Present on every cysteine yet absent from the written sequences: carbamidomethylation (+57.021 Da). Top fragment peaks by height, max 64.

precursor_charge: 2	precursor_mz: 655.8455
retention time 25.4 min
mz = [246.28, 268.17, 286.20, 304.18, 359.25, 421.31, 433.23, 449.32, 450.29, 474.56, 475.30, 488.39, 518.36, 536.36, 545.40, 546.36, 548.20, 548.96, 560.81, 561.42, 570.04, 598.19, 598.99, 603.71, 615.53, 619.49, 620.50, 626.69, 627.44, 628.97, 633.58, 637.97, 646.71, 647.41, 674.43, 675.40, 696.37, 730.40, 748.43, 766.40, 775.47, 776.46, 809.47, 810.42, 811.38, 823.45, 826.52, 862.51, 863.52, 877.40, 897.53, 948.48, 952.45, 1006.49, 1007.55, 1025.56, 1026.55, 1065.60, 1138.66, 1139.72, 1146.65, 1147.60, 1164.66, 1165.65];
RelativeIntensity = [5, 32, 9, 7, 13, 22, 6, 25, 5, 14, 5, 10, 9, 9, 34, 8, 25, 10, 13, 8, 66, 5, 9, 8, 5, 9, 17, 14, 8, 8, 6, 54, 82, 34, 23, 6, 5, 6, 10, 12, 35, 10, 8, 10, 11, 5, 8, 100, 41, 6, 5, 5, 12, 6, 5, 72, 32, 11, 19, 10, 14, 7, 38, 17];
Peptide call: ATLYSTEGELVK
Confidence: 99%
Mods: none; Error: -0.1 ppm; Cleavages seen: 11 of 11
Peak identities: 246.28 (y(2)+) | 359.25 (y(3)+) | 488.39 (y(4)+) | 545.40 (y(5)+) | 674.43 (y(6)+) | 775.47 (y(7)+) | 862.51 (y(8)+) | 1025.56 (y(9)+) | 1138.66 (y(10)+) | 570.04 (y(10)++) | 620.50 (y(11)++) | 286.20 (b(3)+) | 449.32 (b(4)+) | 536.36 (b(5)+) | 766.40 (b(7)+) | 823.45 (b(8)+) | 952.45 (b(9)+) | 1065.60 (b(10)+) | 1164.66 (b(11)+) | 268.17 (b(3)-H2O+) | 518.36 (b(5)-H2O+) | 748.43 (b(7)-H2O+) | 1146.65 (b(11)-H2O+) | 421.31 (a(4)+) | 646.71 (prec-H2O++) | 450.29 (b(4)+ M+1) | 546.36 (y(5)+ M+1) | 675.40 (y(6)+ M+1) | 776.46 (y(7)+ M+1) | 863.52 (y(8)+ M+1) | 1026.55 (y(9)+ M+1) | 1139.72 (y(10)+ M+1) | 1147.60 (b(11)-H2O+ M+1) | 1165.65 (b(11)+ M+1)

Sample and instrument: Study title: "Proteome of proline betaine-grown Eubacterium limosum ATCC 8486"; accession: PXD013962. Organism of origin: Eubacterium limosum. Sample conditions: strain: ATCC 8486; material: cells; medium: defined medium with 50 mM proline betaine; treatment: growth substrate proline betaine. The digest was prepared with trypsin. The measurements were made on Orbitrap Fusion. Fragments were measured at unit resolution, so match them within 0.5 m/z.